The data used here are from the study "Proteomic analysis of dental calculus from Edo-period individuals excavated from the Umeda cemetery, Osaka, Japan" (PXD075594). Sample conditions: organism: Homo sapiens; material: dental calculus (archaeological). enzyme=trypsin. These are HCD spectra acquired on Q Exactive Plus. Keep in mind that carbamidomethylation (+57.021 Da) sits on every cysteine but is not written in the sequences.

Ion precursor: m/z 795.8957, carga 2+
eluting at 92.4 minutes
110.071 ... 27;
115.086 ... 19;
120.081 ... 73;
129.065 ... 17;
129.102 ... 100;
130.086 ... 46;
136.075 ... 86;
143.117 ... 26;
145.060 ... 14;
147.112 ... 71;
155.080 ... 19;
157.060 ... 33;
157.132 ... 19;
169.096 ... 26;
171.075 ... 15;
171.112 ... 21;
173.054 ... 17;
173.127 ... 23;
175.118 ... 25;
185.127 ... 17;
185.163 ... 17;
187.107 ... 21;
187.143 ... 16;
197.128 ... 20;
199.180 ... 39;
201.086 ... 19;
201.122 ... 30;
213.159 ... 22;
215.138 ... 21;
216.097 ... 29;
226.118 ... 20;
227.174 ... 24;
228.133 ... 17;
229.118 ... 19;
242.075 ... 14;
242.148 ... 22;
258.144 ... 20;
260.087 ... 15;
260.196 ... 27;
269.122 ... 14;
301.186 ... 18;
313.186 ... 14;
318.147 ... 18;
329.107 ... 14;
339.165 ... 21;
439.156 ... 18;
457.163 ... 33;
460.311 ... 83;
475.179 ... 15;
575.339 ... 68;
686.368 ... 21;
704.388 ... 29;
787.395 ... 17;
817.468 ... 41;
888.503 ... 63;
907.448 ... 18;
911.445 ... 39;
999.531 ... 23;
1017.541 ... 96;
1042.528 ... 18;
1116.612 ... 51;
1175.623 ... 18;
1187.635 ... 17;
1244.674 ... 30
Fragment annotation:
y1 +K 147.112
y2 +L 260.196
y4 +SL 460.311
y5 +D 575.339
y6 +E 704.388
y7 +L 817.468
y8 +A 888.503
y9 +E 1017.541
y10 +V 1116.612
y11 +A 1187.635
y12 +G 1244.674
b2 +GD 173.054
b3 +S 260.087
b6 +SGA 475.179
y1-H2O 129.102
y1-NH3 130.086
y6-H2O 686.368
y9-H2O 999.531
b3-H2O 242.075
b4-H2O 329.107
b6-H2O 457.163
a2 145.060
GA internal 129.065
AV-CO internal 143.117
AL-CO internal 157.132
AV internal 171.112
SL-CO internal 173.127
AL internal 185.127
LL-CO internal 199.180
EA internal 201.086
SL internal 201.122
SGA internal 216.097
LL internal 227.174
GAV internal 228.133
VE internal 229.118
Best hit: GDSSGAVEALEDSLLK
Confidence: 99%
Modifications: none
Molecular formula: C66H111N17O28
Calculated monoisotopic mass: 1589.7784 Da
Intensity explained: 62%
Bonds covered: 13 of 15
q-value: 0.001
Observed mass: 1589.777 Da
Order taken from the database: G1-D2, S13-L14